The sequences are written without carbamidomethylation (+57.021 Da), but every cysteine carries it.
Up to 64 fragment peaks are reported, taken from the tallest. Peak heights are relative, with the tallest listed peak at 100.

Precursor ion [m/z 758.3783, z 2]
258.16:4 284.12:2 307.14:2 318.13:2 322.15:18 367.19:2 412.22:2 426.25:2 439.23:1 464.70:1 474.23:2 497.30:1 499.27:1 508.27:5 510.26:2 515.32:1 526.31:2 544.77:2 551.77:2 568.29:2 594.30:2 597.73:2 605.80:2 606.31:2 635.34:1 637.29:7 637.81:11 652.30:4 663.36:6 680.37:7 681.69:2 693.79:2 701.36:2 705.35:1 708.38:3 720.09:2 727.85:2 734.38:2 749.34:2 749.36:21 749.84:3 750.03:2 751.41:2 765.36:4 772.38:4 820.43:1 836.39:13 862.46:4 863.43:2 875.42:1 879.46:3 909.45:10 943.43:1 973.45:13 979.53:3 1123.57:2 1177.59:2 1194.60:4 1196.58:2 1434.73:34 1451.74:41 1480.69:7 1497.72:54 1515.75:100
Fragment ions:
322.15	y_2 +M(+15.99)R
637.29	y_5 +VTD
765.36	y_6 +Q
836.39	y_7 +A
973.45	y_8 +H
594.30	y_10 2+ +TL
637.81	y_11 2+ +S
680.37	b_6
751.41	b_7 +A
879.46	b_8 +Q
1194.60	b_11 +VTD
258.16	y_2-CH4SO
474.23	y_4-CH4SO
701.36	y_6-CH4SO
909.45	y_8-CH4SO
412.22	b_4-H2O
663.36	b_6-NH3
734.38	b_7-NH3
1177.59	b_11-NH3
749.36	p-H2O 2+
1515.75	p
439.23	internal-STLH
Best candidate: QISTLHAQVTDM(+15.99)R (confidence 0.99)
Formula: C62H106N20O22S
Error: -6.0 ppm
Matched intensity: 52%
Bond coverage: 7 of 12
Stretches of unproven order: Q1-I2, T4-L5, V9-D11, M12-R13

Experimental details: The sample material stems from Bos taurus. Conditions of this sample: strain: Holstein (donor dams); material: pooled embryos; setting: developed in vivo; time: blastocyst. The sample was digested using trypsin. Instrument: timsTOF Pro.